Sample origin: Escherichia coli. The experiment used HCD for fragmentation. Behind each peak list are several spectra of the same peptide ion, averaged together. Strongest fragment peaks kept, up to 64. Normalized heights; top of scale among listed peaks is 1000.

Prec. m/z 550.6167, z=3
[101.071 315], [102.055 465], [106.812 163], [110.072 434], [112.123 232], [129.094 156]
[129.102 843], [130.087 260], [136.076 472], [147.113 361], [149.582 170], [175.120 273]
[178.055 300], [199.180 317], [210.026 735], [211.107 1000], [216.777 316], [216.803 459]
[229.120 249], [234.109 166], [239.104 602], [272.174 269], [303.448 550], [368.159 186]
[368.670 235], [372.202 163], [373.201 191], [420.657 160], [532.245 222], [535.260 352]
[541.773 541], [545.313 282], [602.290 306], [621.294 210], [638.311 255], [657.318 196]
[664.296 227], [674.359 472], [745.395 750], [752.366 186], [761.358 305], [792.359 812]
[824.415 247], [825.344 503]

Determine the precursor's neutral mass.
The neutral mass is 1648.828 Da, from (m/z − 1.00728) × 3.

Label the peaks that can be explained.
147.113: y1 | 545.313: y4 | 674.359: y5 | 745.395: y6 | 373.201: y6^2 | 372.202: b3 | 535.260: b4 | 664.296: b5 | 792.359: b6 | 752.366: b12^2 | 129.102: y1-18 | 130.087: y1-17 | 657.318: y5-17 | 101.071: imm(Q) | 102.055: imm(E) | 136.076: imm(Y)

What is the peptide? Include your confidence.
RSQYEQLAEQNRK [99%]

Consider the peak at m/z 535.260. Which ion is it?
m/z 535.260 is due to b4, that is, the first 4 residues (RSQY), charge 1+.